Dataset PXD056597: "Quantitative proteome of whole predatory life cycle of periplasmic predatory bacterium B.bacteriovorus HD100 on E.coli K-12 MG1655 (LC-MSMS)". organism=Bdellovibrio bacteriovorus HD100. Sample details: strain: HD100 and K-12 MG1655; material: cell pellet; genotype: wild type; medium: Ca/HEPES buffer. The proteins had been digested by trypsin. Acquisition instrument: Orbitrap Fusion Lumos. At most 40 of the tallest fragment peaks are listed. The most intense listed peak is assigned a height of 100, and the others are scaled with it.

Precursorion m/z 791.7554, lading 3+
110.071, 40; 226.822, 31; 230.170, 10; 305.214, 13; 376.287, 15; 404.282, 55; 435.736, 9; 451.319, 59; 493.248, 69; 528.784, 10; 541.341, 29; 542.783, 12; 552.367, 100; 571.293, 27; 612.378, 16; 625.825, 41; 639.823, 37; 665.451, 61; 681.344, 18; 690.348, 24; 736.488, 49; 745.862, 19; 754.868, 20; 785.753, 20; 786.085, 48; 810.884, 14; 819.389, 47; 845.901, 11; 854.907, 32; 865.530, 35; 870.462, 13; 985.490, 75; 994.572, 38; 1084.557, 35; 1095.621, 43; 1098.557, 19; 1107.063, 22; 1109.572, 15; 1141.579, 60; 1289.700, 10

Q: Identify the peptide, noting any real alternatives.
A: (tmtpro)-VHAEEDVGHTEEALTK(tmtpro), probability 99%

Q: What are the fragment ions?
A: {"y1": 451.32, "y2": 552.37, "y3": 665.45, "y4": 736.49, "y5": 865.53, "y6": 994.57, "y7": 1095.62, "y9": 1289.70, "b1": 404.28, "b2": 541.34, "b3": 612.38, "b5": 870.46, "b5^2+": 435.74, "b6": 985.49, "b6^2+": 493.25, "b7": 1084.56, "b7^2+": 542.78, "b8": 1141.58, "b8^2+": 571.29, "b9^2+": 639.82, "b10^2+": 690.35, "b11^2+": 754.87, "b12^2+": 819.39, "b13^2+": 854.91, "b10-H2O^2+": 681.34, "b11-H2O^2+": 745.86, "b13-H2O^2+": 845.90, "a1": 376.29, "p-H2O^3+": 785.75, "p-NH3^3+": 786.09, "imm. H": 110.07, "tag ion": 305.21}

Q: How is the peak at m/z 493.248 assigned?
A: The peak at m/z 493.248 is b6^2+: the first 6 residues (VHAEED), charge 2+.

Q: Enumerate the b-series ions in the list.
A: b1, b2, b3, b5, b6, b7, b8, b9, b10, b11, b12 and b13.